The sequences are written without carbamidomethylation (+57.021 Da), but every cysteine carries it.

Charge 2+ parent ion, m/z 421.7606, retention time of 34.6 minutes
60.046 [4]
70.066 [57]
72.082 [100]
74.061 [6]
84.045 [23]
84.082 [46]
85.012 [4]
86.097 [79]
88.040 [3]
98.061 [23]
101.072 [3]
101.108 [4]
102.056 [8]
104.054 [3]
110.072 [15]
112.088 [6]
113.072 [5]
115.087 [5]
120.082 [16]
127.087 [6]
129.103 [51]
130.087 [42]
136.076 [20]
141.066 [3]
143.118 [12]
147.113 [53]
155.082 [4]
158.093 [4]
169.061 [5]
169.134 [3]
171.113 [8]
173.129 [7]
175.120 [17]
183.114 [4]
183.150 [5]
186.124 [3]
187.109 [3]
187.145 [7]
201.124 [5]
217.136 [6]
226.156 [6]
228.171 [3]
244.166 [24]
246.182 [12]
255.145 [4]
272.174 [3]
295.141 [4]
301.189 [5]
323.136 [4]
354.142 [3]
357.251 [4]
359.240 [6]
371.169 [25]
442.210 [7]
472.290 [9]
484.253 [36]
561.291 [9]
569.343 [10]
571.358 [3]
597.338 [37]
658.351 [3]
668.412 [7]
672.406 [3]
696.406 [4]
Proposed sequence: (fo)-RADLLVK
Conf.: 75%
Next best: anything else (25%)
Neutral mass: 841.507 Da
Fragment ions: 72.08 [imm. V] | 86.10 [imm. L/I] | 147.11 [y1] | 129.10 [y1-18] | 84.08 [imm. K-17] | 130.09 [y1-17] | 597.34 [b5] | 484.25 [b4] | 371.17 [b3] | 246.18 [y2] | 569.34 [a5] | 668.41 [a6] | 112.09 [imm. R-17] | 696.41 [b6] | 101.11 [imm. K] | 88.04 [imm. D] | 354.14 [b3-17] | 228.17 [y2-18]

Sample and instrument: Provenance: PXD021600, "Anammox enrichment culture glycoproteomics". Organisms in this study: Candidatus Kuenenia stuttgartensis and Candidatus Brocadia sapporoensis. Conditions of this sample: material: enrichment culture biomass. enzyme=trypsin. Setup: Q Exactive, HCD.